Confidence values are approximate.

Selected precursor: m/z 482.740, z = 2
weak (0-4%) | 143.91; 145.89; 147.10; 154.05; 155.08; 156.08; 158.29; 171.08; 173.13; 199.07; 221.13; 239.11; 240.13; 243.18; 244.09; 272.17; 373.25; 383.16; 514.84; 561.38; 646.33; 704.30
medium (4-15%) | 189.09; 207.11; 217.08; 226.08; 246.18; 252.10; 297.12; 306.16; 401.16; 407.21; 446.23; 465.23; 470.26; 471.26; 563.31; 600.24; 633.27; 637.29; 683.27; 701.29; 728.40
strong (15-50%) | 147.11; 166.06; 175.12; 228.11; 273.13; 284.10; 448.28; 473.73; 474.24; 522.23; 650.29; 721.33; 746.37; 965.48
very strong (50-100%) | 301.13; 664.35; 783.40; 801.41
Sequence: YHTDTTVK
ID confidence: 99%
Chemical formula: C42H65N11O15; Calculated mass: 963.4662 Da; Backbone bonds with an ion: 6 of 7; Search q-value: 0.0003; Observed mass: 963.465 Da; Stretches of unproven order: none
Matched peaks: y1 147.11; internal TD-CO 189.09; internal TD-H2O 199.07; internal TD 217.08; internal HT 239.11; y2 246.18; a2 273.13; b2 301.13; y4 448.28; precursor-H2O++ 473.73; precursor-H2O++ isotope 474.24; y5 563.31; b5-H2O 600.24; y6 664.35; b6-H2O 701.29; y7-H2O 783.40; y7 801.41

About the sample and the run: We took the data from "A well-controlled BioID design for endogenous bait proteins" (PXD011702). Sample source (organism): Homo sapiens. HCT116 cells, doxorubicin 1 µM and biotin 50 µM for 24 h, RIPA lysis, streptavidin bead enrichment of biotinylated proteins, on-bead trypsin digestion, label-free LC-MS/MS on Q Exactive (HCD). The sample: strain: HCT116; material: cells; treatment: doxorubicin and biotin; dose: doxorubicin 1 µM; biotin 50 µM; time: 24 h; medium: McCoy's 5A with dialyzed FBS; extract: streptavidin enrichment of biotinylated proteins. For digestion, trypsin was used. Instrument for these spectra: Q Exactive. Peaks come from MaxQuant's processed lists, in which most multiply charged fragments are given as 1+.